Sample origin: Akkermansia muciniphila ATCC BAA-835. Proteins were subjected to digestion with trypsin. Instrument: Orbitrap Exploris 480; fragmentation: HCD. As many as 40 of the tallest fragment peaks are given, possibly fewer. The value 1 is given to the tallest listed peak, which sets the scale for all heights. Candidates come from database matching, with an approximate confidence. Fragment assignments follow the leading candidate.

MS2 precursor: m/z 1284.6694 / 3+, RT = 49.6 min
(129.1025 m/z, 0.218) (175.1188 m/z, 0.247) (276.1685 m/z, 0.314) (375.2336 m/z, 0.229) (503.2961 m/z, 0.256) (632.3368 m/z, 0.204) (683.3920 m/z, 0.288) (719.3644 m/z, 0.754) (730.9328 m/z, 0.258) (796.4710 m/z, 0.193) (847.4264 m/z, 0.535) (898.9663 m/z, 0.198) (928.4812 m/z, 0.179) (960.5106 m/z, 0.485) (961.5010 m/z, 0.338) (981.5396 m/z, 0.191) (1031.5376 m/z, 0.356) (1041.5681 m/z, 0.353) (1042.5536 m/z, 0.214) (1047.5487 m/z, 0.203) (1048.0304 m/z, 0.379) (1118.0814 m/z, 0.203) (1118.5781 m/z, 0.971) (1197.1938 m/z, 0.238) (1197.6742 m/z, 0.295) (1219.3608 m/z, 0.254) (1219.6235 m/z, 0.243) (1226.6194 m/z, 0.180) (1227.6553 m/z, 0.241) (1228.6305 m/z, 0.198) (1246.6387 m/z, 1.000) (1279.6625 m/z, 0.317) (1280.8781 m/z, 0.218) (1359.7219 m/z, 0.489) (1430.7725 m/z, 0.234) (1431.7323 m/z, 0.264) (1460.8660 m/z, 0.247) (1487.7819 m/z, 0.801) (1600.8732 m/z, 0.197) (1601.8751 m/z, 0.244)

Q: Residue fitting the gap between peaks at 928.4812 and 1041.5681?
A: A gap of 113.0869 fits leucine or isoleucine (L/I), residue mass 113.0841.

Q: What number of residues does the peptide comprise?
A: Its length is 39 residues.

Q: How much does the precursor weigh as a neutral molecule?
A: 3850.986 Da, obtained as 3 × (m/z − 1.00728).

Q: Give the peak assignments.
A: 175.1188 y1, 276.1685 y2, 375.2336 y3, 503.2961 y4, 632.3368 y5, 719.3644 y6, 847.4264 y7, 928.4812 b9, 960.5106 y8, 1031.5376 y9, 1041.5681 b10, 1047.5487 b22^2, 1118.0814 b24-NH3^2, 1118.5781 y10, 1226.6194 b12, 1228.6305 y11-H2O, 1246.6387 y11, 1359.7219 y12, 1430.7725 y13, 1487.7819 y14, 1600.8732 y15, 1601.8751 y15 isotope

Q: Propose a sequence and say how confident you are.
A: MNPLKGACIIGQSGGPTAVINASALGAIQSALQSEQVTR (confidence 90%)

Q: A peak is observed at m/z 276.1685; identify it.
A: At m/z 276.1685: y2, corresponding to the last 2 residues (TR), charge 1+.

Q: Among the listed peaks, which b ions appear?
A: b9, b10, b12 and b22.

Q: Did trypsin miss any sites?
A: The number of missed sites is 1: after K5.

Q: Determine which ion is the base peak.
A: The ion observed at m/z 1246.6387 is y11. It represents the last 11 residues (QSALQSEQVTR), charge 1+.